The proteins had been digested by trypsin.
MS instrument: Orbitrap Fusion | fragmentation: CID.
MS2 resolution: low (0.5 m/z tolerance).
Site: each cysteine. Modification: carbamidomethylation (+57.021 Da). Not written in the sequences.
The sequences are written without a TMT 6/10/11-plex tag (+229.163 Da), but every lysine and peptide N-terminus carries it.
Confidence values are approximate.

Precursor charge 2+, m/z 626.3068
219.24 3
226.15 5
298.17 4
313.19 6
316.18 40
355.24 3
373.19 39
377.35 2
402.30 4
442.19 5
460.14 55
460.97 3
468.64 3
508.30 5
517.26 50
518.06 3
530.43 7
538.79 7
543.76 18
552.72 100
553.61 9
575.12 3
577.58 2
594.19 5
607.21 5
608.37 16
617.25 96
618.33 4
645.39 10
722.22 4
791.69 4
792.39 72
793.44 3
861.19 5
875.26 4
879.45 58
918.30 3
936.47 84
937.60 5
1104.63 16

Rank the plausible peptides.
TAQDFSGPAE (secure, 99%)

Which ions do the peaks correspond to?
219.24 (y(2)), 316.18 (y(3)), 373.19 (y(4)), 460.14 (y(5)), 607.21 (y(6)), 722.22 (y(7)), 402.30 (b(2)), 530.43 (b(3)), 645.39 (b(4)), 792.39 (b(5)), 879.45 (b(6)), 936.47 (b(7)), 1104.63 (b(9)), 298.17 (y(3)-H2O), 355.24 (y(4)-H2O), 442.19 (y(5)-H2O), 617.25 (precursor-H2O 2+), 460.97 (y(5) 13C), 793.44 (b(5) 13C), 937.60 (b(7) 13C)

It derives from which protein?
Uncharacterized protein (PAPYR_6508, A0ABQ8UHC5), residues 447 to 456.

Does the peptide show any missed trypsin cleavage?
Missed sites: 0.

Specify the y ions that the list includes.
y2, y3, y4, y5, y6 and y7.